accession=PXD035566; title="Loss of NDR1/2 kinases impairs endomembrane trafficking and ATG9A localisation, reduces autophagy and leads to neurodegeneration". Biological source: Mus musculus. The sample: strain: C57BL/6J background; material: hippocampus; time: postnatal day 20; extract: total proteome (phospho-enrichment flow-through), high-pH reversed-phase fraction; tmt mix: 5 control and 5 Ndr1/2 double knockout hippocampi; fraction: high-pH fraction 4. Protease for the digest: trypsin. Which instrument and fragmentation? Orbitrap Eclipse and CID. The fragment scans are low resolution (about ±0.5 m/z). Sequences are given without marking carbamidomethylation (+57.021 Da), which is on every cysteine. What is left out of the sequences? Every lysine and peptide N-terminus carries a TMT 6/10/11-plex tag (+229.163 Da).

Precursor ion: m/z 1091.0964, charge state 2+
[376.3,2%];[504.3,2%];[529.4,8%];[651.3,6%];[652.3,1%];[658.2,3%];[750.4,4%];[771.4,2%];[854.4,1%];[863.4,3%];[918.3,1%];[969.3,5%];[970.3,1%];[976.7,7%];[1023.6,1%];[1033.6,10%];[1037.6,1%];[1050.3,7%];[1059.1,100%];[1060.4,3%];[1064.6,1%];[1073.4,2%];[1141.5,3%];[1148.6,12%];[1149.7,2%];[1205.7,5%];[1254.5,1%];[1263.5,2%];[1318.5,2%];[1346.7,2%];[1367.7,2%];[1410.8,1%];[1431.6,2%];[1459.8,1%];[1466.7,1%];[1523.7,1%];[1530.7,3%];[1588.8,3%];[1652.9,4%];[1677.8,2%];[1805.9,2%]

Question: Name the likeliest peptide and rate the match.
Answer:
1) ALDELM[Oxidation]DGDIIVFQK [confident]

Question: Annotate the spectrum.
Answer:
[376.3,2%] [y1];[504.3,2%] [y2];[529.4,8%] [b3];[651.3,6%] [y3];[652.3,1%] [y3 iso1];[658.2,3%] [b4];[750.4,4%] [y4];[771.4,2%] [b5];[854.4,1%] [unassigned];[863.4,3%] [y5];[918.3,1%] [unassigned];[969.3,5%] [unassigned];[970.3,1%] [unassigned];[976.7,7%] [y6];[1023.6,1%] [unassigned];[1033.6,10%] [b7];[1037.6,1%] [unassigned];[1050.3,7%] [unassigned];[1059.1,100%] [unassigned];[1060.4,3%] [unassigned];[1064.6,1%] [unassigned];[1073.4,2%] [unassigned];[1141.5,3%] [unassigned];[1148.6,12%] [y8];[1149.7,2%] [y8 iso1];[1205.7,5%] [b9];[1254.5,1%] [unassigned];[1263.5,2%] [y9];[1318.5,2%] [unassigned];[1346.7,2%] [unassigned];[1367.7,2%] [unassigned];[1410.8,1%] [unassigned];[1431.6,2%] [b11];[1459.8,1%] [unassigned];[1466.7,1%] [unassigned];[1523.7,1%] [unassigned];[1530.7,3%] [b12];[1588.8,3%] [unassigned];[1652.9,4%] [y12];[1677.8,2%] [b13];[1805.9,2%] [b14]

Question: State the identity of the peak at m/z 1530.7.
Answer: mz=1530.7; ion=b12; description=the first 12 residues (ALDELMDGDIIV), charge 1+

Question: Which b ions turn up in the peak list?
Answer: b3, b4, b5, b7, b9, b11, b12, b13 and b14.

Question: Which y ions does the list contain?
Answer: y1, y2, y3, y4, y5, y6, y8, y9 and y12.

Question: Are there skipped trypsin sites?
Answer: No missed cleavages.